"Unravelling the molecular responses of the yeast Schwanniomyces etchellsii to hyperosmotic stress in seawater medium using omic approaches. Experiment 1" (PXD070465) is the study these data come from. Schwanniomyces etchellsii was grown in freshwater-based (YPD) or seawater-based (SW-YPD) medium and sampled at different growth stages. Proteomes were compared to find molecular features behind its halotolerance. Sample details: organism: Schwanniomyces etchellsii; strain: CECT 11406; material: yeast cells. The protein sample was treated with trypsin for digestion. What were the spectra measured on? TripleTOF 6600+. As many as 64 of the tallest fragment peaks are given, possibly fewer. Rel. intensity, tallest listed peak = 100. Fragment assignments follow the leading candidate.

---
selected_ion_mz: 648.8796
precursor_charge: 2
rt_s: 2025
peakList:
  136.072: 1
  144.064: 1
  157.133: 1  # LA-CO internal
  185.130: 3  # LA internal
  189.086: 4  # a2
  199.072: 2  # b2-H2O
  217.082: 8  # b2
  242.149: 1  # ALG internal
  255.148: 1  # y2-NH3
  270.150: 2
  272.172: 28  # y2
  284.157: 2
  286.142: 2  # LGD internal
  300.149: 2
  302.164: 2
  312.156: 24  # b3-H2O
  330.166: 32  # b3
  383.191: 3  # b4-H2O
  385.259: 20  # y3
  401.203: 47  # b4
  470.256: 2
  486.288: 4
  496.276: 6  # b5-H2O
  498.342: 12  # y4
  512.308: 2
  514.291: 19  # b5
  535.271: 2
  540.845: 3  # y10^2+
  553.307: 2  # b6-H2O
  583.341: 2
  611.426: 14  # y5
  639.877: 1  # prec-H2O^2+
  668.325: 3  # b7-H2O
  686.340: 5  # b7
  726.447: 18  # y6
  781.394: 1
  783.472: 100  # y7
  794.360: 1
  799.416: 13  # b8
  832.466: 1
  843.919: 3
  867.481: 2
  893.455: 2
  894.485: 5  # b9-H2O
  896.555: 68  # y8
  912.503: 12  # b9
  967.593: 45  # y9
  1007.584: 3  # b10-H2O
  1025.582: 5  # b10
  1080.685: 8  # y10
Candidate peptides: {"DTLALGDLIIPR": 0.99}
Mods: none
Precursor error: -0.2 ppm
Backbone bonds with an ion: 9 of 11
Observed mass: 1295.745 Da
Order taken from the database: D1-T2, P11-R12